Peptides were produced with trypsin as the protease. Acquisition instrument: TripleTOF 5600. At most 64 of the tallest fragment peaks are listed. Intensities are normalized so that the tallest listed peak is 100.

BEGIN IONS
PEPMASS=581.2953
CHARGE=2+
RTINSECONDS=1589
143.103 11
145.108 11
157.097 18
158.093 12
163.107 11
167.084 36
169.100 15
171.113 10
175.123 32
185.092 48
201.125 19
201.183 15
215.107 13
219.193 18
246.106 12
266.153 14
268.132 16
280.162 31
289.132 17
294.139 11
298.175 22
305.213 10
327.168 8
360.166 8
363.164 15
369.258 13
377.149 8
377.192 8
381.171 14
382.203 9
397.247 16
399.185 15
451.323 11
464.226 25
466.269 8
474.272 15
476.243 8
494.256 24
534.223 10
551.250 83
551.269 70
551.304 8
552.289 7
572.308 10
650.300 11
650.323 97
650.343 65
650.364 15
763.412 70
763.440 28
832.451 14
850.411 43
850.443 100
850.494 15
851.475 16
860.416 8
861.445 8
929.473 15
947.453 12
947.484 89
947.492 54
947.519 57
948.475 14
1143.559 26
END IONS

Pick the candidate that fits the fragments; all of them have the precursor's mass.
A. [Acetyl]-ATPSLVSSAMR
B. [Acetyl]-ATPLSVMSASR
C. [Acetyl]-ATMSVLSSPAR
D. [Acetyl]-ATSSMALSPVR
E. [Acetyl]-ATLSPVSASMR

The peptide is [Acetyl]-ATPSLVSSAMR (A).

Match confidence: 0.99
Annotation:
- y8, 850.443
- y6, 650.323
- y5, 551.269
- y7, 763.412
- y9, 947.492
- int PSL-H2O, 280.162
- y4, 464.226
- b5-H2O, 494.256
- int PSL, 298.175
- y2-NH3, 289.132
- b4, 399.185
- y9-H2O, 929.473
- b4-H2O, 381.171
- b2, 215.107
- y1-NH3, 158.093
- int SSA, 246.106
- b3-H2O, 294.139
- y5-NH3, 534.223
- y7^2, 382.203
- y3, 377.192
- y3-NH3, 360.166
- int SSAM, 377.149